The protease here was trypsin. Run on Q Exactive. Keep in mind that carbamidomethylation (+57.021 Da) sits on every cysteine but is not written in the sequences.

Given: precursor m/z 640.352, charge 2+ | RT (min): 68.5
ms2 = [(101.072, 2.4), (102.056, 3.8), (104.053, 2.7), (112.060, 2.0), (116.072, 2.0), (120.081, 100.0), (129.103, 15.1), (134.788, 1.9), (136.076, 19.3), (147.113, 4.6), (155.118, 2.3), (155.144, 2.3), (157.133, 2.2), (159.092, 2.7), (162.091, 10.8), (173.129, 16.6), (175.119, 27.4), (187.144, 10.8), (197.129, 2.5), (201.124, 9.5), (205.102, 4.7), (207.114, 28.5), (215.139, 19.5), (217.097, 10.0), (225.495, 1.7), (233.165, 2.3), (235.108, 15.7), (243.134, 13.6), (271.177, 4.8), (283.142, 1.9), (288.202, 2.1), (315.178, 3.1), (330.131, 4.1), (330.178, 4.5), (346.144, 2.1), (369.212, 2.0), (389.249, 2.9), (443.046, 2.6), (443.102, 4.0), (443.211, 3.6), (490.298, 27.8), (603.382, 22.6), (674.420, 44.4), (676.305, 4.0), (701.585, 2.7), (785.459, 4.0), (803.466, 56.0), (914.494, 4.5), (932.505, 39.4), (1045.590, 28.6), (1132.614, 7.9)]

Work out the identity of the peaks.
175.119 y1, 288.202 y2, 389.249 y3, 490.298 y4, 603.382 y5, 674.420 y6, 803.466 y7, 932.505 y8, 1045.590 y9, 1132.614 y10, 235.108 b2, 271.177 y2-NH3, 785.459 y7-H2O, 914.494 y8-H2O, 217.097 b2-H2O, 330.178 b3-H2O, 207.114 a2, 173.129 internal-SL-CO, 187.144 internal-IT-CO, 197.129 internal-IT-H2O, 201.124 internal-SL, 215.139 internal-IT, 243.134 internal-LE, 330.131 internal-EEA, 443.211 internal-LEEA, 102.056 Imm-E, 120.081 Imm-F

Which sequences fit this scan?
1. FSLEEAITTLR - 99%

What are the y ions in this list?
y1, y2, y3, y4, y5, y6, y7, y8, y9 and y10.

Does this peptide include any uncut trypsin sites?
No missed cleavages.